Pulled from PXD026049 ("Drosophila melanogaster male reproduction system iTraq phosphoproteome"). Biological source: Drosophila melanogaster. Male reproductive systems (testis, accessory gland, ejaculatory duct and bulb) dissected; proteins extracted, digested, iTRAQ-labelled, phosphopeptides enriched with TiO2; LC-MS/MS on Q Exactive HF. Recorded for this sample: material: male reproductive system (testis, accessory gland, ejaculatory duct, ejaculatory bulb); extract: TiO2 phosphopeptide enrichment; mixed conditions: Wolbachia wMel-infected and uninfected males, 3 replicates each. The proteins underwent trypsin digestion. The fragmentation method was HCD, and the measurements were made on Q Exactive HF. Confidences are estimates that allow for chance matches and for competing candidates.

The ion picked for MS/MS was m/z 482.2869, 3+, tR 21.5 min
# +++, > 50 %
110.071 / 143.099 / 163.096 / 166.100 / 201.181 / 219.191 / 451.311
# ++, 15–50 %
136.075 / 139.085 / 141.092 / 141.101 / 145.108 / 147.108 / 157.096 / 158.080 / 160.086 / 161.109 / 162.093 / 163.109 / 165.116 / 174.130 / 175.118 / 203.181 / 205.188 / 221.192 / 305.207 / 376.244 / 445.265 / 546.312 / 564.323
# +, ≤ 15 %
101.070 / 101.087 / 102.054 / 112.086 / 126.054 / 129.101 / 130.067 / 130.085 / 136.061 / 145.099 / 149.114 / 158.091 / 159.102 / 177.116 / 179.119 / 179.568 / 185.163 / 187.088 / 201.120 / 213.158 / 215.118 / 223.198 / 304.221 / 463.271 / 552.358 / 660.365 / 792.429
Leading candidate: (itraq8)-ASTIDTTK(itraq8)
Confidence: very strong, 99%
Molecular formula: C48[13C]14H109N15[15N]2O21; Mass error: -0.4 ppm; Order not fixed by the main ion series: I4-D5
Peaks accounted for: 451.31 (y1); 552.36 (y2); 376.24 (b1); 463.27 (b2); 564.32 (b3); 792.43 (b5); 445.27 (b2-H2O); 546.31 (b3-H2O); 305.21 (whole tag)